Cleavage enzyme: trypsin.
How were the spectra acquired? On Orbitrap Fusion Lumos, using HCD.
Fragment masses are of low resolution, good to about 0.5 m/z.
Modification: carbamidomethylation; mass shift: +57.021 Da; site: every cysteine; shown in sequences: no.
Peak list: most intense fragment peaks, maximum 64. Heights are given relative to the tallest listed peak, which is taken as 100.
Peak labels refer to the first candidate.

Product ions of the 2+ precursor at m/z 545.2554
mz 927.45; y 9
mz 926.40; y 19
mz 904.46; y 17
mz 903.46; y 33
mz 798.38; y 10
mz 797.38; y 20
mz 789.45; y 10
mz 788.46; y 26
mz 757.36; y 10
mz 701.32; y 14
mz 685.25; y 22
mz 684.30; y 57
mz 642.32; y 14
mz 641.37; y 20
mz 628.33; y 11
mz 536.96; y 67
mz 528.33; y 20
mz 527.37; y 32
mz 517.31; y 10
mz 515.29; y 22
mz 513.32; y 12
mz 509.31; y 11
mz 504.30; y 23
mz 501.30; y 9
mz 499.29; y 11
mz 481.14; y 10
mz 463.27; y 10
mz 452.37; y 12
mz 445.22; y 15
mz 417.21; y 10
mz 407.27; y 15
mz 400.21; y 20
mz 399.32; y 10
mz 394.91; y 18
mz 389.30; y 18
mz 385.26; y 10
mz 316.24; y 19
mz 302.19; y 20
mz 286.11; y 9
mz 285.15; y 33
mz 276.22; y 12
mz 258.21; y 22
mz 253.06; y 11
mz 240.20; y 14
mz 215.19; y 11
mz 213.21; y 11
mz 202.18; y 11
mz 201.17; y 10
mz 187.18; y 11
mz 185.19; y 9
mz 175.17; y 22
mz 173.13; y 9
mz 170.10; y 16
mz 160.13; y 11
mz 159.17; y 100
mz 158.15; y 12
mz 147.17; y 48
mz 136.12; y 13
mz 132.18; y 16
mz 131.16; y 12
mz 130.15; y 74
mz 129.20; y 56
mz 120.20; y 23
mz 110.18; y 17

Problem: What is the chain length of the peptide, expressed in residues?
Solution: Length: 8 residues.

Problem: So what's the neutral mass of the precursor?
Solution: The m/z less the proton mass (1.00728), all multiplied by 2, is 1088.496 Da.

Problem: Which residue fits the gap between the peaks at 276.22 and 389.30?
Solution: The gap comes to 113.08. The residue that fits is leucine or isoleucine (L/I), residue mass 113.08.

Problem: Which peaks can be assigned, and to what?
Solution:
- 147.17: y1
- 276.22: y2
- 389.30: y3
- 504.30: y4
- 641.37: y5
- 788.46: y6
- 394.91: y6(2+)
- 903.46: y7
- 452.37: y7(2+)
- 302.19: b2
- 701.32: b5
- 129.20: y1-H2O
- 130.15: y1-NH3
- 258.21: y2-H2O
- 110.18: immonium H
- 120.20: immonium F
- 789.45: y6+i
- 904.46: y7+i

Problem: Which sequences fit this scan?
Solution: WDFHDIEK
Conf.: near certain

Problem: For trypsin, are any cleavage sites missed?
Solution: There are none.

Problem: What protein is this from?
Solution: Uncharacterized protein (Tb11.02.3180, Q385L8), residues 795 to 802.

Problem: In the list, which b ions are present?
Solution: b2 and b5.